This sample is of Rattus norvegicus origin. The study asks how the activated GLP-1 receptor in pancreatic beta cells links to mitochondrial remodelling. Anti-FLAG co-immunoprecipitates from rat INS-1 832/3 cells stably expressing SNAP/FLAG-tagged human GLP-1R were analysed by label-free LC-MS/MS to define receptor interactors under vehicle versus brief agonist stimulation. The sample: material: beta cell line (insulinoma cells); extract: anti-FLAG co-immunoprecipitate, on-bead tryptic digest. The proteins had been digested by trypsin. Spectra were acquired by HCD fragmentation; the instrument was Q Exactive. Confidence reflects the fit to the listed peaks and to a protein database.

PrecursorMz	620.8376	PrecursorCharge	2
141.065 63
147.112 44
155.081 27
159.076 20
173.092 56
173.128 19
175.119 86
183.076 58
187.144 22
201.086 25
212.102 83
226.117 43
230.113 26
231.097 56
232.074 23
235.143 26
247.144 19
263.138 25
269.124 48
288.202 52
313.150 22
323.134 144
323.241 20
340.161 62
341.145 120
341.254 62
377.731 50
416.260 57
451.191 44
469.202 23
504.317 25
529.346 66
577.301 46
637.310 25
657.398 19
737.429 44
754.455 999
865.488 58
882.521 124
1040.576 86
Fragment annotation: 141.065 is int GT-18, 159.076 is int GT, 173.092 is a_2, 175.119 is y_1, 183.076 is b_2-18, 201.086 is b_2, 226.117 is int QP, 230.113 is a_3, 288.202 is y_2, 341.145 is b_4-18, 377.731 is y_6^2, 416.260 is y_3, 469.202 is b_5-18, 529.346 is y_4, 657.398 is y_5, 737.429 is y_6-17, 754.455 is y_6, 865.488 is y_7-17, 882.521 is y_7, 1040.576 is y_9
Candidate: EAGTQPQLQIR (99%)
Modified residues: none
Molecular formula: C52H89N17O18
Error: +2.8 ppm
Cleavages seen: 8 of 10
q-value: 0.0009
Species: Rattus norvegicus
Residues the ladder does not order: E1-A2, G3-T4